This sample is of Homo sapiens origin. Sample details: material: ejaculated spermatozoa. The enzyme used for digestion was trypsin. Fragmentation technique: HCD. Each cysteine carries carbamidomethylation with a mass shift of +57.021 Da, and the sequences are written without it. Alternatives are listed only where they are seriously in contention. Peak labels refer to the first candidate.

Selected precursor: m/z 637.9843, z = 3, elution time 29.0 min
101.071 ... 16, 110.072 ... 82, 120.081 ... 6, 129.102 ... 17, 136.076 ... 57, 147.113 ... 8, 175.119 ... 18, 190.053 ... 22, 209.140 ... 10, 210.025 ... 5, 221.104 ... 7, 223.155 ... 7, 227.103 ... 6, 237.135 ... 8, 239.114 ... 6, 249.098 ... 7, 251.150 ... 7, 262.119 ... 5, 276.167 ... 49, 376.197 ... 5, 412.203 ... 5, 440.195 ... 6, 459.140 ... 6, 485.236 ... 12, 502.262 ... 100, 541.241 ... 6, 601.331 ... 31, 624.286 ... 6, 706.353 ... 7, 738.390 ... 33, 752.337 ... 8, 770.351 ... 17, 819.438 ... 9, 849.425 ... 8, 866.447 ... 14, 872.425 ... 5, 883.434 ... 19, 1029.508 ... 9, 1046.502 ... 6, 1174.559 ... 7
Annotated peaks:
175.12  y1 +R
276.17  y2 +T
502.26  y4 +PE
601.33  y5 +V
738.39  y6 +H
866.45  y7 +Q
1029.51  y8 +Y
190.05  b1 +[+42.0106]-M[+15.9949]
440.20  b3 +LH
541.24  b4 +T
770.35  b6 +TQ
883.43  b7 +L
1046.50  b8 +Y
1174.56  b9 +Q
485.24  y4-NH3
849.43  y7-NH3
376.20  b3-CH4SO
262.12  b4-H2O++
624.29  b5-H2O
706.35  b6-CH4SO
752.34  b6-H2O
819.44  b7-CH4SO
412.20  a3
209.14  HV-CO internal
221.10  HT-H2O internal
223.16  LH-CO internal
227.10  PE internal
237.14  HV internal
239.11  HT internal
251.15  LH internal
101.07  imm. Q
110.07  imm. H
136.08  imm. Y
Suggested sequence: [+42.0106]-M[+15.9949]LHTTQLYQHVPETR - firm, 99%
Modified residues: acetylation on the N-terminus and oxidation on M1
Formula: C83H130N24O26S
Matched intensity: 92%
Bond coverage: 11 of 14
Species: Homo sapiens
Measured neutral mass: 1910.931 Da